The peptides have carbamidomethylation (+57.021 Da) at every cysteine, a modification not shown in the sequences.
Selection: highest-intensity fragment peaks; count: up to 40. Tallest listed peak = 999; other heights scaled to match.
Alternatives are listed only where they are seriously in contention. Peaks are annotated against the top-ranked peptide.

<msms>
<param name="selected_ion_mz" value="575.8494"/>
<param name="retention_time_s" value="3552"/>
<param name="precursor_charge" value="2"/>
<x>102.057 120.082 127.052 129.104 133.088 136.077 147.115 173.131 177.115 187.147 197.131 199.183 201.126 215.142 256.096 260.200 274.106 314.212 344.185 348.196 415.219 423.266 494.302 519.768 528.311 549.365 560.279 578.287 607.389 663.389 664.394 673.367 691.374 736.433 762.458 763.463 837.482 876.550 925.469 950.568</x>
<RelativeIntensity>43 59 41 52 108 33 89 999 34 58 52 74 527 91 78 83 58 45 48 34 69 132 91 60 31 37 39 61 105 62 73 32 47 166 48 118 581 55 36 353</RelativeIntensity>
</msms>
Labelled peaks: 102.06 = imm E, 129.10 = y1-H2O, 136.08 = imm Y, 147.12 = y1, 173.13 = a2, 187.15 = internal IT-CO, 197.13 = internal IT-H2O, 201.13 = b2, 215.14 = internal IT, 260.20 = y2, 314.21 = b3, 344.19 = internal ITE, 348.20 = internal LAY, 423.27 = y3, 494.30 = y4, 607.39 = y5, 736.43 = y6, 837.48 = y7, 950.57 = y8
Candidate: SLITELAYLK - 99%
Modifications: none | Mass error: +17.1 ppm | Matched intensity: 75% | Cleavages seen: 8 of 9 | Protein: Adenylosuccinate synthetase (purA, A0AAW9K7M9) | Protein positions: 78-87 | Measured neutral mass: 1149.684 Da | Order not fixed by the main ion series: S1-L2

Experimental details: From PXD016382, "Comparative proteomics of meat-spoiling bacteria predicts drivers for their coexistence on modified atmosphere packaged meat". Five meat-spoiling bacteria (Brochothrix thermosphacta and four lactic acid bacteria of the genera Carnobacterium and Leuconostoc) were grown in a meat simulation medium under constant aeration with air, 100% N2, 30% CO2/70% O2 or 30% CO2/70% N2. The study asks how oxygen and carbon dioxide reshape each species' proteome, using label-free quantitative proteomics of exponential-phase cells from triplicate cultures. Conditions of this sample: material: bacterial cells; medium: meat simulation medium; time: exponential growth phase. Enzyme used for proteolysis: trypsin. Fragmentation: HCD; instrument: Q Exactive HF-X.